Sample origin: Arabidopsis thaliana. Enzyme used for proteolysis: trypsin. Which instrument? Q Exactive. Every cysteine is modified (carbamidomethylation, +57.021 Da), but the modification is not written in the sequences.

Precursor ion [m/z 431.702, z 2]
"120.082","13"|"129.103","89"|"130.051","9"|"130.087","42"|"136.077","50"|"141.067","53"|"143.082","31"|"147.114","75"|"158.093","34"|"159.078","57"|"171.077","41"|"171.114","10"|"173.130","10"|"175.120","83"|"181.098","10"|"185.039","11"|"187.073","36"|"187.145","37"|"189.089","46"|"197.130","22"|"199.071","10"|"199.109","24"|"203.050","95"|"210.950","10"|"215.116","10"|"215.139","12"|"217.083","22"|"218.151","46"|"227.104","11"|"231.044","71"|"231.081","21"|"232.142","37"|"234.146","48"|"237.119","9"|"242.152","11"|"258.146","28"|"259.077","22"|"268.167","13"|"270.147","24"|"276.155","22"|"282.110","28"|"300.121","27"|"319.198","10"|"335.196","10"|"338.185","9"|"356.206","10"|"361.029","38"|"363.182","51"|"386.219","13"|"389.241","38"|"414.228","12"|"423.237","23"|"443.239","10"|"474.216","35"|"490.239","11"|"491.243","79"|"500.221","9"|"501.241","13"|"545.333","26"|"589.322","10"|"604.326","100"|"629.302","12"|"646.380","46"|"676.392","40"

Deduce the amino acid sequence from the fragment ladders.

For the precursor at m/z 431.702 in charge state 2+, the neutral mass is 861.389 Da.

The y series is read from the C-terminus and starts from water plus a proton (19.018):
y1 175.120: +156.102 = R
y2 232.142: +57.022 = G
y3 363.182: +131.040 = M
y4 491.243: +128.061 = Q
y5 604.326: +113.083 = L/I
From: last y ion; to: whole peptide (MH+); difference: 258.07 = perhaps E + E

The b series is read from the N-terminus and starts from a proton (1.007):
b2 259.077: +258.070 = perhaps E + E
b4 500.221: +241.144 = a gap that may be L/I + Q (this step gives no order)
Spacing between the final b ion and MH+ minus water: 344.17 = an unassigned stretch

These singly charged ions give only part of the sequence: {258.070}LQMGR. Leu and Ile weigh the same, so both are written L.

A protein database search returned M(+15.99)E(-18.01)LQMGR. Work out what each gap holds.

M(+15.99)E(-18.01) weighs 258.067, for the gap of 258.070.
Peptide mass: 861.384 Da (calculated).

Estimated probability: 90%
Marked peaks:
y5 604.326
y1 175.120
y4 491.243
y3 363.182
y2 232.142
y4-NH3 474.216
y1-NH3 158.093
b2 259.077
a2 231.081
y2-NH3 215.116
b4 500.221